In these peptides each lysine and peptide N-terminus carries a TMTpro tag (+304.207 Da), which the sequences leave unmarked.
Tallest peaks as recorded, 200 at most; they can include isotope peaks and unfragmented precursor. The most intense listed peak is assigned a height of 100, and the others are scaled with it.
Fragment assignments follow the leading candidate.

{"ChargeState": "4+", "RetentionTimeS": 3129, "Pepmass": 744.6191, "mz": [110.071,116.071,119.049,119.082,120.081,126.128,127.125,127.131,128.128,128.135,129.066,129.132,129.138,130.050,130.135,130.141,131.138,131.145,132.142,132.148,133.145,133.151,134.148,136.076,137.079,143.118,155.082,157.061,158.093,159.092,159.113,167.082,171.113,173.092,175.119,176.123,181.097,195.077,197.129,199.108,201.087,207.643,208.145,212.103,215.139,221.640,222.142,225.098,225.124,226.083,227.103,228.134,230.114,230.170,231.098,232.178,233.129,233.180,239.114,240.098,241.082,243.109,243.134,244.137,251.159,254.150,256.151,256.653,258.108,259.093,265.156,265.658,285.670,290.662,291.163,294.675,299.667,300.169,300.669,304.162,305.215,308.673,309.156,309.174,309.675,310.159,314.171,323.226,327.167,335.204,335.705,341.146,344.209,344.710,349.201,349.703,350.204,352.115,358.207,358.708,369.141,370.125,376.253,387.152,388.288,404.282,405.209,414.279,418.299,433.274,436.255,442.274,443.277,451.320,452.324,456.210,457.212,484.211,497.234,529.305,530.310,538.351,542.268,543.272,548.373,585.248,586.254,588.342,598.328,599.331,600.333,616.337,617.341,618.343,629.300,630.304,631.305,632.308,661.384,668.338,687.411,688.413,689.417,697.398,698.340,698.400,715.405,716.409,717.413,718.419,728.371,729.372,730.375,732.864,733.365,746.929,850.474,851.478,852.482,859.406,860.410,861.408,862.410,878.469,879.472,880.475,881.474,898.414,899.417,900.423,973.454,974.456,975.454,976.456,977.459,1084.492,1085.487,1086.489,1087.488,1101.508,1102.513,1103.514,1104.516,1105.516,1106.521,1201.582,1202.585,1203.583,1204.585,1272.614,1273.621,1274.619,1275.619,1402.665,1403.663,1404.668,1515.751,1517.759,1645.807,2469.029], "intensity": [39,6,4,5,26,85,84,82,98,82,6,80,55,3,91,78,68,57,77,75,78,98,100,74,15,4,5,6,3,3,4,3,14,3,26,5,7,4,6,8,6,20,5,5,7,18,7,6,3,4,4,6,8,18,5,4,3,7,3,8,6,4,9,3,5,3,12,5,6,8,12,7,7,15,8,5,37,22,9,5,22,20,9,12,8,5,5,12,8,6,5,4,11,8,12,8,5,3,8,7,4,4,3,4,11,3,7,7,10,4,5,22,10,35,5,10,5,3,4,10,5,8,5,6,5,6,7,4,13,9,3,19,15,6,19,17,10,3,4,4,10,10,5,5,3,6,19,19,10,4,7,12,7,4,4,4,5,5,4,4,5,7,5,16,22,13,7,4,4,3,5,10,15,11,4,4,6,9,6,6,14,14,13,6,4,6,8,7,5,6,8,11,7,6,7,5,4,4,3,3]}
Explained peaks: 175.119 (y1) | 304.162 (y2) | 405.209 (y3) | 542.268 (y4) | 629.300 (y5) | 728.371 (y6) | 859.406 (y7) | 973.454 (y8) | 1101.508 (y9) | 442.274 (b1) | 221.640 (b1^2+) | 529.305 (b2) | 265.156 (b2^2+) | 616.337 (b3) | 308.673 (b3^2+) | 715.405 (b4) | 358.207 (b4^2+) | 878.469 (b5) | 158.093 (y1-17) | 1084.492 (y9-17) | 256.151 (b2-18^2+) | 598.328 (b3-18) | 299.667 (b3-18^2+) | 697.398 (b4-18) | 349.201 (b4-18^2+) | 414.279 (a1) | 588.342 (a3) | 687.411 (a4) | 850.474 (a5) | 309.156 (internal PTQ-18) | 314.171 (internal LEA) | 327.167 (internal PTQ) | 369.141 (internal QEE-18) | 387.152 (internal QEE) | 456.210 (internal PTQE) | 585.248 (internal PTQEE) | 698.340 (internal PTQEEL) | 110.071 (Imm-H) | 136.076 (Imm-Y) | 305.215 (intact tag) | 126.128 (tag reporter) | 127.125 (tag reporter) | 127.131 (tag reporter) | 128.128 (tag reporter) | 128.135 (tag reporter) | 129.132 (tag reporter) | 129.138 (tag reporter) | 130.135 (tag reporter) | 130.141 (tag reporter) | 131.138 (tag reporter) | 131.145 (tag reporter) | 132.142 (tag reporter) | 132.148 (tag reporter) | 133.145 (tag reporter) | 133.151 (tag reporter) | 134.148 (tag reporter) | 137.079 (Imm-Y 13C) | 176.123 (y1 13C) | 222.142 (b1^2+ 13C) | 256.653 (b2-18^2+ 13C) | 265.658 (b2^2+ 13C) | 300.169 (b3-18^2+ 13C) | 300.669 (b3-18^2+ 13C2) | 309.174 (b3^2+ 13C) | 309.675 (b3^2+ 13C2) | 349.703 (b4-18^2+ 13C) | 350.204 (b4-18^2+ 13C2) | 358.708 (b4^2+ 13C) | 443.277 (b1 13C) | 457.212 (internal PTQE 13C) | 530.310 (b2 13C) | 599.331 (b3-18 13C) | 600.333 (b3-18 13C2) | 617.341 (b3 13C) | 618.343 (b3 13C2) | 851.478 (a5 13C) | 852.482 (a5 13C2)
Candidates:
  HSSVYPTQEELEAVQNMVSHTER, probability 0.99
Share of listed intensity explained: 69%
Bond coverage: 14 of 22
From protein: Interleukin enhancer-binding factor 3 (ILF3, Q12906)
Protein positions: 18-40
Organism: Homo sapiens
Precursor neutral mass: 2974.447 Da

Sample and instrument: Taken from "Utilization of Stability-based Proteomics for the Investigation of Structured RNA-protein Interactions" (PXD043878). Sample origin: Homo sapiens. Experimental condition: strain: LNCaP; material: nuclear lysate. Protein digestion was performed with trypsin. Instrument: Orbitrap Exploris 480, HCD.